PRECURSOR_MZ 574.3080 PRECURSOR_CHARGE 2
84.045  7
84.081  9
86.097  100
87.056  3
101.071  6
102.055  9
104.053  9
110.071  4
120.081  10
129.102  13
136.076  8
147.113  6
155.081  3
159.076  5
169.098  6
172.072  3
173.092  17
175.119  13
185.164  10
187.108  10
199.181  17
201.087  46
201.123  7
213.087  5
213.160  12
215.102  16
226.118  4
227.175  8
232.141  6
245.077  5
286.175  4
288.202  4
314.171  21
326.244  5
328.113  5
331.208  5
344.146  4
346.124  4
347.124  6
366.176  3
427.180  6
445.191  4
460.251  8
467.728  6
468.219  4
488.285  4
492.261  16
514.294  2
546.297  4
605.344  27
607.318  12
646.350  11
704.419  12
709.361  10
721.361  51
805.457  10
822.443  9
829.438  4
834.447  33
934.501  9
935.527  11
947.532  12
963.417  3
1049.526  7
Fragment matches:
imm(E-H2O)	84.045
imm(L/I)	86.097
imm(N)	87.056
imm(E)	102.055
imm(F)	120.081
a2	173.092
y1	175.119
int. II-CO	199.181
b2	201.087
int. II	227.175
y2	232.141
a3	286.175
b3	314.171
y3	331.208
y4	460.251
int. IINF	488.285
y5	607.318
y6	721.361
y7	834.447
y8	947.532
Best match: AEIINFEVGR - near certain, 99%
Modifications: none | Formula: C51H82N14O16 | Matched intensity: 54% | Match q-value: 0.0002 | Source protein: BRO1 domain-containing protein (NEMVEDRAFT_v1g181204, A7RRP2) | Protein's organism: Nematostella vectensis | Precursor neutral mass: 1146.601 Da | Order not shown by the fragments: A1-E2

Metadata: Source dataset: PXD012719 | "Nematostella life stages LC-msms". Biological source: Nematostella vectensis. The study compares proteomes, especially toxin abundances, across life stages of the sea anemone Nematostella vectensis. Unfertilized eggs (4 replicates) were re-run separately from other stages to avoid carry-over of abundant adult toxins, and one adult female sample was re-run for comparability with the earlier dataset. Proteolytic enzyme: trypsin. Instrument: Q Exactive. Charge deconvolution was applied to those fragments whose charge was readable.